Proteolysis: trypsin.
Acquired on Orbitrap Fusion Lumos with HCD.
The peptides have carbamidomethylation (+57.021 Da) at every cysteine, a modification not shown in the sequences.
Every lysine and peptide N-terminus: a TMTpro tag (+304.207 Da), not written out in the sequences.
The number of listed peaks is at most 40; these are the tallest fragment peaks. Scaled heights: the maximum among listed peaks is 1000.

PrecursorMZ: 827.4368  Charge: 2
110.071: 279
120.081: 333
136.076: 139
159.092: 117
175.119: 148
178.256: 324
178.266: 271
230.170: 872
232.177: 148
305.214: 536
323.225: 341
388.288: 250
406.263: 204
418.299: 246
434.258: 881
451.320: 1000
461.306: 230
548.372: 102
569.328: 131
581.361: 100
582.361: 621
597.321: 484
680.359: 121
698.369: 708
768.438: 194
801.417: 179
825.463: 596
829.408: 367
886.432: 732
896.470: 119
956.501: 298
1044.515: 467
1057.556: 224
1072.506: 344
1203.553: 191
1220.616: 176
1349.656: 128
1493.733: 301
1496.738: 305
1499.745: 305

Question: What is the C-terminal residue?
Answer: Lysine (K)

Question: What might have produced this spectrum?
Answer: EYTMGWMK, high, 99%

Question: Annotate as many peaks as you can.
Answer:
| m/z | ion |
|---|---|
| 136.076 | Y immonium |
| 159.092 | W immonium |
| 305.214 | cleaved tag |
| 406.263 | a1 |
| 434.258 | b1 |
| 451.320 | y1 |
| 569.328 | a2 |
| 582.361 | y2 |
| 597.321 | b2 |
| 680.359 | b3-H2O |
| 698.369 | b3 |
| 768.438 | y3 |
| 801.417 | a4 |
| 825.463 | y4 |
| 829.408 | b4 |
| 886.432 | b5 |
| 956.501 | y5 |
| 1044.515 | a6 |
| 1057.556 | y6 |
| 1072.506 | b6 |
| 1203.553 | b7 |
| 1220.616 | y7 |

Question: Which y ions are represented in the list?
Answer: y1, y2, y3, y4, y5, y6 and y7.

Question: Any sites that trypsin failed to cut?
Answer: None.